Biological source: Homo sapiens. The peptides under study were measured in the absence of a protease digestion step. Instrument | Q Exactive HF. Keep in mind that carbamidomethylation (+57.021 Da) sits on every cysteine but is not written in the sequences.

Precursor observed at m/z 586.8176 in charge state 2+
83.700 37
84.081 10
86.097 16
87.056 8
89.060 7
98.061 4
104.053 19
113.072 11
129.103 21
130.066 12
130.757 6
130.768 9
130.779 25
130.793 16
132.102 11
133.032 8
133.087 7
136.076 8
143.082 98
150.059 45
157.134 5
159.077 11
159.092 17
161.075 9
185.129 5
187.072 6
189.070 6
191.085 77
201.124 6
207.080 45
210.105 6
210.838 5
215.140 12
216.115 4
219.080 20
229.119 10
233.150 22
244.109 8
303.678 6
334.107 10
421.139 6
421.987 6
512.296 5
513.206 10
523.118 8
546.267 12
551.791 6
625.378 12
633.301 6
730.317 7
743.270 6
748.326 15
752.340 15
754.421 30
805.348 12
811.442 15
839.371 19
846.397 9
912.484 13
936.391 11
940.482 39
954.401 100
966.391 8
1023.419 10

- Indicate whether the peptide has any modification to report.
  None to report.

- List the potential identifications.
  RQVQIEGETL (99%)

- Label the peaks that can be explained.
  86.10 (L/I immonium), 132.10 (y1), 215.14 (y2-18), 233.15 (y2), 512.30 (b4), 625.38 (b5), 754.42 (b6), 811.44 (b7), 912.48 (a8), 940.48 (b8)
Apparently also in the isolation window: SMDSKSSGWGM (2+), giving 150.06 (y1), 207.08 (y2), 219.08 (b2), 334.11 (b3), 421.14 (b4), 752.34 (y7), 839.37 (y8), 954.40 (y9), 1023.42 (b10)